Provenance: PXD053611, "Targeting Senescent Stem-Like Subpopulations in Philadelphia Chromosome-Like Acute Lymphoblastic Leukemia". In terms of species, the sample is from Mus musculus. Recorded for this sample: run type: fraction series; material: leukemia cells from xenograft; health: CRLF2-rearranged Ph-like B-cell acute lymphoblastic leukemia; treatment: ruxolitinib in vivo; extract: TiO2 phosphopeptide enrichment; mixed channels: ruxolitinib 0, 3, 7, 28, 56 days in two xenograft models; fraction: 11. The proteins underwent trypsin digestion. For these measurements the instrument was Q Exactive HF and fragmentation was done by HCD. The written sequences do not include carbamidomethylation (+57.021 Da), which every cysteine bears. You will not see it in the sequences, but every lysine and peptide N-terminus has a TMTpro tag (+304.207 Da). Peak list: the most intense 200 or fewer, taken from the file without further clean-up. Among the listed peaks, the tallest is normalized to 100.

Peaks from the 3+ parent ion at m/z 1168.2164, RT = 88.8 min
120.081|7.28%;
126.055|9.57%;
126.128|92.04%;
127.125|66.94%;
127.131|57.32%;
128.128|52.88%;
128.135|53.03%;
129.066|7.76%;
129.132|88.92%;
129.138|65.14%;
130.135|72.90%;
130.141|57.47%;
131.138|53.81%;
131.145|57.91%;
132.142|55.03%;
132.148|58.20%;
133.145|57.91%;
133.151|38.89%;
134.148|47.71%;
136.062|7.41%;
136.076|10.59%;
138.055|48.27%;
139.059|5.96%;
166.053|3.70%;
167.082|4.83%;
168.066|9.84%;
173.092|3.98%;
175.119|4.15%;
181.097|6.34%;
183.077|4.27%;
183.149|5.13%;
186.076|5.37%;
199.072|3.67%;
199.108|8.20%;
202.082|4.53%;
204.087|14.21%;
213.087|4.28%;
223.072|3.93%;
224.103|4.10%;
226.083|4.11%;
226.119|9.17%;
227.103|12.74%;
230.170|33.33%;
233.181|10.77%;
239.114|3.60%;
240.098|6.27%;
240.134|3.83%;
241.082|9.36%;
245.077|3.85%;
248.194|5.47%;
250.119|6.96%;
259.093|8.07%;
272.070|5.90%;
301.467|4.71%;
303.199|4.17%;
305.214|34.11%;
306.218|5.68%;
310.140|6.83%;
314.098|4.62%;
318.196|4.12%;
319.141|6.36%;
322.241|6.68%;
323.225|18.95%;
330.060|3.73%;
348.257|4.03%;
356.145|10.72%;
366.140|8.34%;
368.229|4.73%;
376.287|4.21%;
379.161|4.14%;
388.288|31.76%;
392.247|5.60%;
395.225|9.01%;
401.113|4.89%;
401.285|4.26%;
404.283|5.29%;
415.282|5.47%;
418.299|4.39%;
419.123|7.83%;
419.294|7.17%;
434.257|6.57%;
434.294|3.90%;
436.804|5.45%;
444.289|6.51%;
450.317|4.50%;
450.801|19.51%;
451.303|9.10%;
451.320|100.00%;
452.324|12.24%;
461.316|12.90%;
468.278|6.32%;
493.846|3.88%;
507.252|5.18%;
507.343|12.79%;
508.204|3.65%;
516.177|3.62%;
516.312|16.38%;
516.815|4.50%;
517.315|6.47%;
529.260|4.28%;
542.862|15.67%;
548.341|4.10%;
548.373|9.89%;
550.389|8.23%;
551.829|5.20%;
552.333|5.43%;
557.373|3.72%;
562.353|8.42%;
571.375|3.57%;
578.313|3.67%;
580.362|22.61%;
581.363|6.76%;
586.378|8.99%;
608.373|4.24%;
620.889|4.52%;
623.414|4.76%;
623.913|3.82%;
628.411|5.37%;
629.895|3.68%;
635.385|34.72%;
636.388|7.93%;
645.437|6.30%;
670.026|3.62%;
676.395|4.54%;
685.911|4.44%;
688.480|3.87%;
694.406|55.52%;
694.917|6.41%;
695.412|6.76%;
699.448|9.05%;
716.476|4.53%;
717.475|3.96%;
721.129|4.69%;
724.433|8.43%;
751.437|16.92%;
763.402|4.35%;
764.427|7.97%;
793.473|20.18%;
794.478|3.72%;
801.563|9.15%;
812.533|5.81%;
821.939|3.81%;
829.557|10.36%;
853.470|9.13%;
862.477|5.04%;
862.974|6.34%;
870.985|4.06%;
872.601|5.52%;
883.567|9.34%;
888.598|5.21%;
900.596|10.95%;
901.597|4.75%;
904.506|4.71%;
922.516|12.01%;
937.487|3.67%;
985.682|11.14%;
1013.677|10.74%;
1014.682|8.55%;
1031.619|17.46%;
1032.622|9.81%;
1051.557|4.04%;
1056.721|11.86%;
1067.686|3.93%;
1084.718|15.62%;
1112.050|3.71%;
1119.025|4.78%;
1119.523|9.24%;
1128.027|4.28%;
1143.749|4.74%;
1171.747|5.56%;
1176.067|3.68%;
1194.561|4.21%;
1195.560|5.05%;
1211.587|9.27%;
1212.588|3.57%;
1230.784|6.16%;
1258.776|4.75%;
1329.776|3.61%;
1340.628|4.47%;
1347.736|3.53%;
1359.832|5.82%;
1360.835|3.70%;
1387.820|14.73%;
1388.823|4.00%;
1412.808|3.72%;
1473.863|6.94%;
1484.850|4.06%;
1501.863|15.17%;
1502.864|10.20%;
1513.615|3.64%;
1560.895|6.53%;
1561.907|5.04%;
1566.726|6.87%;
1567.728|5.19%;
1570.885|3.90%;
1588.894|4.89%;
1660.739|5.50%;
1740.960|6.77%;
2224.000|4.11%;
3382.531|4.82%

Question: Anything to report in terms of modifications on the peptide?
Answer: Yes, the peptide carries phosphorylation on S14 and phosphorylation on T15.

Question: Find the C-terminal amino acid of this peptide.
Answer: K, lysine.

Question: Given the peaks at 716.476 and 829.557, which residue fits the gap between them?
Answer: Spacing 113.081 -> leucine or isoleucine (L/I), residue mass 113.084.

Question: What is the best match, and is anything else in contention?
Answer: {"RLAALALASSENSS(ph)T(ph)PEECEEVNEK": "85%", "RLAALALASSENS(ph)ST(ph)PEECEEVNEK": "5%"}
The doubt is over which residue is modified.

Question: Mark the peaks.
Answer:
451.32,y(1)+
580.36,y(2)+
694.41,y(3)+
793.47,y(4)+
922.52,y(5)+
1051.56,y(6)+
1211.59,y(7)+
1340.63,y(8)+
1566.73,y(10)+
461.32,b(1)+
645.44,b(3)+
323.23,b(3)++
716.48,b(4)+
829.56,b(5)+
415.28,b(5)++
900.60,b(6)+
450.80,b(6)++
1013.68,b(7)+
507.34,b(7)++
1084.72,b(8)+
542.86,b(8)++
1171.75,b(9)+
586.38,b(9)++
1258.78,b(10)+
629.90,b(10)++
1387.82,b(11)+
1501.86,b(12)+
751.44,b(12)++
1588.89,b(13)+
434.29,y(1)-NH3+
562.35,y(2)-H2O+
676.40,y(3)-H2O+
904.51,y(5)-H2O+
1194.56,y(7)-NH3+
557.37,b(2)-NH3+
628.41,b(3)-NH3+
699.45,b(4)-NH3+
812.53,b(5)-NH3+
883.57,b(6)-NH3+
1067.69,b(8)-NH3+
620.89,b(10)-H2O++
1484.85,b(12)-NH3+
1570.89,b(13)-H2O+
688.48,a(4)+
801.56,a(5)+
872.60,a(6)+
985.68,a(7)+
1056.72,a(8)+
1143.75,a(9)+
1230.78,a(10)+
1359.83,a(11)+
1473.86,a(12)+
1560.90,a(13)+
199.11,PE-CO internal
202.08,NS internal
227.10,PE internal
241.08,EE-H2O internal
259.09,EE internal
356.15,PEE internal
401.11,EEC-H2O internal
419.12,EEC internal
516.18,PEEC internal
305.21,tag ion
126.13,tag reporter
127.13,tag reporter
127.13,tag reporter
128.13,tag reporter
128.14,tag reporter
129.13,tag reporter
129.14,tag reporter
130.14,tag reporter
130.14,tag reporter
131.14,tag reporter
131.15,tag reporter
132.14,tag reporter
132.15,tag reporter
133.15,tag reporter
133.15,tag reporter
134.15,tag reporter
306.22,tag ion isotope
451.30,b(6)++ isotope
452.32,y(1)+ isotope
581.36,y(2)+ isotope
695.41,y(3)+ isotope
717.48,b(4)+ isotope
794.48,y(4)+ isotope
901.60,b(6)+ isotope
1014.68,b(7)+ isotope
1195.56,y(7)-NH3+ isotope
1212.59,y(7)+ isotope
1360.84,a(11)+ isotope
1388.82,b(11)+ isotope
1502.86,b(12)+ isotope
1561.91,a(13)+ isotope
1567.73,y(10)+ isotope

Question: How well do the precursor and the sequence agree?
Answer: Calculated m/z 1168.2150 implies an error of +1.2 ppm.

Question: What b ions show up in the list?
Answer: b1, b3, b4, b5, b6, b7, b8, b9, b10, b11, b12 and b13.

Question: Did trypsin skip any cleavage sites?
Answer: 1 altogether: after R1.